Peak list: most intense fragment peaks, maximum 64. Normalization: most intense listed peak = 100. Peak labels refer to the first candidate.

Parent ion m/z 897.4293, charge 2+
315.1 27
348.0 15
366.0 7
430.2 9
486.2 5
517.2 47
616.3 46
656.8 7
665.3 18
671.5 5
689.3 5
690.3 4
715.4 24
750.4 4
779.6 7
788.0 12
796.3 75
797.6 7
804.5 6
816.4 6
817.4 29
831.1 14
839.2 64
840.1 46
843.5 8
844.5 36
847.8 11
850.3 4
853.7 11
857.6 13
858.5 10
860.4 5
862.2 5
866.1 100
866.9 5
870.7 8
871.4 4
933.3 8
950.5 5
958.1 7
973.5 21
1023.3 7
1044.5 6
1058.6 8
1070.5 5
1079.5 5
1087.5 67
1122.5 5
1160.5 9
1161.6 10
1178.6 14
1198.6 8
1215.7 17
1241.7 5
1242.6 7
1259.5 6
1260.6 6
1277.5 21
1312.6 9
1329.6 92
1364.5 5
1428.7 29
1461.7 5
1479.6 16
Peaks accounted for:
| m/z | ion |
|---|---|
| 315.1 | y3 |
| 348.0 | b3-18 |
| 430.2 | y4 |
| 517.2 | y5 |
| 616.3 | y6 |
| 665.3 | y12^2 |
| 689.3 | b6-18 |
| 715.4 | y7 |
| 796.3 | y14^2 |
| 844.5 | y8 |
| 933.3 | b8-17 |
| 950.5 | b8 |
| 973.5 | y9 |
| 1070.5 | y10-17 |
| 1079.5 | b9 |
| 1087.5 | y10 |
| 1160.5 | b10-18 |
| 1161.6 | b10-17 |
| 1178.6 | b10 |
| 1198.6 | y11-17 |
| 1215.7 | y11 |
| 1259.5 | b11-18 |
| 1260.6 | b11-17 |
| 1277.5 | b11 |
| 1312.6 | y12-17 |
| 1329.6 | y12 |
| 1364.5 | b12 |
| 1428.7 | y13 |
| 1461.7 | b13-18 |
| 1479.6 | b13 |
Proposed sequence: TTYVNQNEEVVSDPAK
Est. probability: 99%
Mods: none; Chemical formula: C76H120N20O30; Theoretical neutral mass: 1792.8479 Da; Mass error: -2.2 ppm; Cleavages seen: 12 of 15; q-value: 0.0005; Measured neutral mass: 1792.844 Da; Order taken from the database: P14-K16

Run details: Organisms in this study: Mus musculus and Rattus norvegicus. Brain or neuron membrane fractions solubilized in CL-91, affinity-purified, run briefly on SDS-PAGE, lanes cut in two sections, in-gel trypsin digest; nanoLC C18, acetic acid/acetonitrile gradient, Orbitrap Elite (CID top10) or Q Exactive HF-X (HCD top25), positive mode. Conditions of this sample: material: brain membrane fraction; treatment: affinity purification with anti-NRX3; method: Orbitrap Elite, CID top10. Digest: trypsin. The fragments were produced by CID. MS2 resolution: low (0.5 m/z tolerance).